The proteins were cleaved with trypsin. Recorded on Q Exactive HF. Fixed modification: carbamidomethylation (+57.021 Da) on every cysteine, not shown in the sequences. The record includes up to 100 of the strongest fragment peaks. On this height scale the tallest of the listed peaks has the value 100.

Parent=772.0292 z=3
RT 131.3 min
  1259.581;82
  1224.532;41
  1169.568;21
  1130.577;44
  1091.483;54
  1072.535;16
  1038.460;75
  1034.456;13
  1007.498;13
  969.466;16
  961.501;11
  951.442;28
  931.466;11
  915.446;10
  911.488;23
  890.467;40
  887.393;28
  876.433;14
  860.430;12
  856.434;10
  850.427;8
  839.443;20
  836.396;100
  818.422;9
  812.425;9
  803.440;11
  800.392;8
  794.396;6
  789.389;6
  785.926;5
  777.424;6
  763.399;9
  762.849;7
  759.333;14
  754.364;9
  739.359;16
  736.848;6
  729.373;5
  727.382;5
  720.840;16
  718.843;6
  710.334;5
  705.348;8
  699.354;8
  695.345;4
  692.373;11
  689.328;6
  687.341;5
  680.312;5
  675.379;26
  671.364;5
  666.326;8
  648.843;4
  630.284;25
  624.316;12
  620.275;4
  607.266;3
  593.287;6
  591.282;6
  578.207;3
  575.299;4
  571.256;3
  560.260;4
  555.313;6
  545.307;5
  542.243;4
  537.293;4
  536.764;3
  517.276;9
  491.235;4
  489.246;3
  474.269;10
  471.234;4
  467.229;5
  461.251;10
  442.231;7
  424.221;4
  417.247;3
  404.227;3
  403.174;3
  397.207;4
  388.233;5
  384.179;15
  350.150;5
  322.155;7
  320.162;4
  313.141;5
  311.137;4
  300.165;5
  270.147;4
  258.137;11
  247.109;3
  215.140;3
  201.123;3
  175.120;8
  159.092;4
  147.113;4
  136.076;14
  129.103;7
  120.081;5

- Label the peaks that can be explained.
  175.120 [y1+]; 467.229 [y3+]; 630.284 [y4+]; 759.333 [y5+]; 887.393 [y6+]; 1034.456 [y7+]; 1091.483 [y8+]; 1259.581 [y10+]; 442.231 [b5+]; 555.313 [b6+]; 812.425 [b8+]; 311.137 [b4-H2O+]; 424.221 [b5-H2O+]; 537.293 [b6-H2O+]; 794.396 [b8-H2O+]; 1038.460 [b10-NH3+]; 120.081 [immonium F]; 136.076 [immonium Y]

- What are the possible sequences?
  EGAALIEQQDPAGFQEYYER 99%

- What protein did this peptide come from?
  Memo family protein (BN1205_068640, B9PN06, Toxoplasma gondii), residues 217 to 236.

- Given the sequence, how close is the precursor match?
  Calculated m/z: 772.0256; error: +4.7 ppm.

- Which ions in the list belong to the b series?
  b5, b6 and b8.